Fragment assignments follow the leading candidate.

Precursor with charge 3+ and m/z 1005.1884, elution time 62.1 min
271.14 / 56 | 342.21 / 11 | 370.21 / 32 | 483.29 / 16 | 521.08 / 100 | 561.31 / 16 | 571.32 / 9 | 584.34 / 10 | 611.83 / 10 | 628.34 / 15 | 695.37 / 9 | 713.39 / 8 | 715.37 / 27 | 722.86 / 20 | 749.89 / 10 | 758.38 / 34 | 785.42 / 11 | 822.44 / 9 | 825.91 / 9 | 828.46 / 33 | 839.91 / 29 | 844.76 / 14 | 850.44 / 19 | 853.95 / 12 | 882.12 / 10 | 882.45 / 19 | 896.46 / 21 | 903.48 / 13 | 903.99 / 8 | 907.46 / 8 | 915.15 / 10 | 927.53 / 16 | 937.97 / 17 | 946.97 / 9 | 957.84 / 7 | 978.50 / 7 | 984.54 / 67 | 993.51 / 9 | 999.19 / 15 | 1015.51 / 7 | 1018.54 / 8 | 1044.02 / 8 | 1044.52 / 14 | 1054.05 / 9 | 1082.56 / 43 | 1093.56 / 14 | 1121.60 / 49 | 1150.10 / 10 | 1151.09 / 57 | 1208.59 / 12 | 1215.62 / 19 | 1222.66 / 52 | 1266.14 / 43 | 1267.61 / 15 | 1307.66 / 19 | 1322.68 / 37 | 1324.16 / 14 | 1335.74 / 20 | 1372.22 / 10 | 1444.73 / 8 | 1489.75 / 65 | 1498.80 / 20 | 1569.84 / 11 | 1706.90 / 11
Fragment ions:
  571.32 y5
  628.34 y6
  715.37 y7
  828.46 y8
  927.53 y9
  984.54 y10
  1121.60 y11
  561.31 y11++
  1222.66 y12
  611.83 y12++
  1335.74 y13
  1498.80 y14
  749.89 y14++
  1569.84 y15
  785.42 y15++
  1706.90 y16
  853.95 y16++
  903.48 y17++
  1018.54 y19++
  1054.05 y20++
  1082.56 y21++
  1151.09 y22++
  1215.62 y23++
  1266.14 y24++
  1322.68 y25++
  1372.22 y26++
  271.14 b3
  370.21 b4
  483.29 b5
  584.34 b6
  713.39 b7
  850.44 b8
  907.46 b9
  978.50 b10
  1208.59 b12
  1307.66 b13
  1444.73 b14
  722.86 b14++
  758.38 b15++
  839.91 b16++
  896.46 b17++
  946.97 b18++
  1015.51 b19++
  1044.02 b20++
  1093.56 b21++
  1150.10 b22++
  695.37 b7-H2O
  937.97 b18-H2O++
  342.21 a4
  822.44 a8
  999.19 precursor-H2O+++
  1044.52 b20++ 13C
Assignment: AAQVLTEHGATEVHAYITHGVLSGPAVER 99%
Modified residues: none | Molecular formula: C132H209N39O42 | Intensity explained: 79% | Backbone bonds with an ion: 21 of 28 | Observed mass: 3012.543 Da

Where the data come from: Derived from Paracoccus denitrificans SD1. The study asks which enzymes let Paracoccus denitrificans grow on the PET monomer ethylene glycol. Label-free whole-cell proteomics compared cells grown on ethylene glycol with cells grown on glyoxylate, and also profiled laboratory-evolved strains grown on ethylene glycol. Sample details: material: cells. Peptides were produced with trypsin as the protease. The instrument was Orbitrap Exploris 480, and the fragmentation method was HCD.